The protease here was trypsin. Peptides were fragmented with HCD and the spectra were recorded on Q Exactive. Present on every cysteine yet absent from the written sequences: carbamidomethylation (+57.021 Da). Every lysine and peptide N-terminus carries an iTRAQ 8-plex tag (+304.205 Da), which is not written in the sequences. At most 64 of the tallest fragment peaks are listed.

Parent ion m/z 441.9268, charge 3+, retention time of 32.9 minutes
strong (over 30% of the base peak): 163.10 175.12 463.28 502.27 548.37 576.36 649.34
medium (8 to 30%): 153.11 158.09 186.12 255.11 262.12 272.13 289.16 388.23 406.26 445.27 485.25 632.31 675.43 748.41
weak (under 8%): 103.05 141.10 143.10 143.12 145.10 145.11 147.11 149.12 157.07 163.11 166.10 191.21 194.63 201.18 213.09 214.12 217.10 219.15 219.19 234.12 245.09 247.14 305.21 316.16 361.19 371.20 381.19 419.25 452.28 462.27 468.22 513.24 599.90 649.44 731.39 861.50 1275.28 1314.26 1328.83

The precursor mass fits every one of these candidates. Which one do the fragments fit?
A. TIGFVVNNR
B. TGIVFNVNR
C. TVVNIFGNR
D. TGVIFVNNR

Candidate B. A count of matched b and y ions gives 6 for A, 11 for B, 3 for C and 8 for D.

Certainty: 99%
Explained peaks: 463.28 (b2), 649.34 (y5), 576.36 (b3), 502.27 (y4), 548.37 (a3), 175.12 (y1), 445.27 (b2-H2O), 388.23 (y3), 262.12 (int(FN)), 748.41 (y6), 272.13 (y2-NH3), 485.25 (y4-NH3), 289.16 (y2), 406.26 (b1), 675.43 (b4), 632.31 (y5-NH3), 158.09 (y1-NH3), 186.12 (int(NV-CO)), 214.12 (int(NV)), 219.15 (int(VF-CO)), 361.19 (int(VFN)), 371.20 (y3-NH3), 234.12 (int(FN-CO)), 247.14 (int(VF)), 731.39 (y6-NH3), 861.50 (y7), 305.21 (tag ion)